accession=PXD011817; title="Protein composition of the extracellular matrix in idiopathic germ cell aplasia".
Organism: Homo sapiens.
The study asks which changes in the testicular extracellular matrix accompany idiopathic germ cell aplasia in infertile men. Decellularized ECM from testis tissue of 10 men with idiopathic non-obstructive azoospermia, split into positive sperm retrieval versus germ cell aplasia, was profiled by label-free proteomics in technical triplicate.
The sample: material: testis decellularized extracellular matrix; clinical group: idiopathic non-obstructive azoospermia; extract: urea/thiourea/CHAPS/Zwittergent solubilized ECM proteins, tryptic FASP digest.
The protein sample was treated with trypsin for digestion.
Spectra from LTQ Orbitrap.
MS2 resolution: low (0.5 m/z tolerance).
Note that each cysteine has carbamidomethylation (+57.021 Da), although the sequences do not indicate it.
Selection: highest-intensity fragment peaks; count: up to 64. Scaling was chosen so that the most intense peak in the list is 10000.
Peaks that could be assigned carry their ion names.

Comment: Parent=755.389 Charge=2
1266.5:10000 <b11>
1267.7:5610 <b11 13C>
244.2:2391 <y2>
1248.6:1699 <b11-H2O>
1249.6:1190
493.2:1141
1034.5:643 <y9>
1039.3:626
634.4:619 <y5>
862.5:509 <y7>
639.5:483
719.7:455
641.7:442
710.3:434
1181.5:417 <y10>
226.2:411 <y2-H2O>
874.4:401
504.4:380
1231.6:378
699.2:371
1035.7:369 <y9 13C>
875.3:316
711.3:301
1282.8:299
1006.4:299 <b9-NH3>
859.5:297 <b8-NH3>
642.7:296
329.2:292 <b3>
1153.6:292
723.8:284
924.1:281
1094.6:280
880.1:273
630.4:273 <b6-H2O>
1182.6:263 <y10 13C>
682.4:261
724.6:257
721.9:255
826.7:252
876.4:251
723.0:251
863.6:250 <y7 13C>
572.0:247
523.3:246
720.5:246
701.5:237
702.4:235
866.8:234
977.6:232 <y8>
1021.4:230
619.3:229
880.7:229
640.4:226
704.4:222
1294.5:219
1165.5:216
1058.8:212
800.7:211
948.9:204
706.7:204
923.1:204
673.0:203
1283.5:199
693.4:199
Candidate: LNTFGDDIFKDPK
Posterior probability: 99%
Other possibilities: n/a
Modifications: none; Bonds covered: 6 of 12; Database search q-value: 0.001; Protein: Laminin subunit gamma-3 (LAMC3, Q9Y6N6); Precursor neutral mass: 1508.763 Da